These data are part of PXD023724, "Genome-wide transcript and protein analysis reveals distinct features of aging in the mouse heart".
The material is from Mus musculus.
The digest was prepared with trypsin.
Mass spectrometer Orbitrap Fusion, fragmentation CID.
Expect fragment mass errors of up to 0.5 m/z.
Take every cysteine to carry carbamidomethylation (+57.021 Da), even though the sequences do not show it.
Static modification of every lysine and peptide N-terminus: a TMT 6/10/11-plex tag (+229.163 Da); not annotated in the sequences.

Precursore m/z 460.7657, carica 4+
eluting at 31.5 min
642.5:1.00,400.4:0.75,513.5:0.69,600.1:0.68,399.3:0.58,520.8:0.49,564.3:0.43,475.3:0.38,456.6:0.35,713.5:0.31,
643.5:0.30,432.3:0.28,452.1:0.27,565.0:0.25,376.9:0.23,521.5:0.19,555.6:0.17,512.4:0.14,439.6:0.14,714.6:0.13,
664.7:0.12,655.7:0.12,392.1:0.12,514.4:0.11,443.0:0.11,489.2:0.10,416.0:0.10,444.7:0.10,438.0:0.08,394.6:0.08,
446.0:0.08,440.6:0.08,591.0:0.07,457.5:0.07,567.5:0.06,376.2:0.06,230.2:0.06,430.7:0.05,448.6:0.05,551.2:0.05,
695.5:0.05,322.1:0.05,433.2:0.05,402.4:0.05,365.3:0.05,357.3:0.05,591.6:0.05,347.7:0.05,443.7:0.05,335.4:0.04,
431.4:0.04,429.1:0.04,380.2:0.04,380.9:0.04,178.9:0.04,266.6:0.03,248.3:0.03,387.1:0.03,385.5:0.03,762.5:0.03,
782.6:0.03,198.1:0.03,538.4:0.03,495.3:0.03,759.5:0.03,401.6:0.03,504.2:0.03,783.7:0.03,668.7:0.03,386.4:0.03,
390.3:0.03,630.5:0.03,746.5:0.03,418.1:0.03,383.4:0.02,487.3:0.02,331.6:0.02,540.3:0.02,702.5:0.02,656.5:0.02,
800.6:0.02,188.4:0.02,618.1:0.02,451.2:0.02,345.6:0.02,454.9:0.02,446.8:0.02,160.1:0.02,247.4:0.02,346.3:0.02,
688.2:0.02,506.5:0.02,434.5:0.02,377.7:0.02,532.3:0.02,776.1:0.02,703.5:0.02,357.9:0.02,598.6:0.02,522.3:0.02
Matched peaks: {"376.2": "y1 +K", "399.3": "y5++", "520.8": "y7++ +QD", "564.3": "y8++ +S", "376.9": "y8+++", "600.1": "y9++ +A", "664.7": "y10++ +E", "513.5": "b3 +GLL", "642.5": "b4 +E", "713.5": "b5 +A", "800.6": "b6 +S", "489.2": "b12+++", "400.4": "b2 or y9+++", "456.6": "parent-H2O++++", "514.4": "b3 iso1", "643.5": "b4 iso1", "714.6": "b5 iso1"}
Interpretation: GLLEASQDGAHRK
Confidence: confident
Other contenders: none in contention
Theoretical neutral mass: 1839.0368 Da | Intensity explained: 57% | Cleavages seen: 6 of 12 | Species: Mus musculus | Precursor neutral mass: 1839.034 Da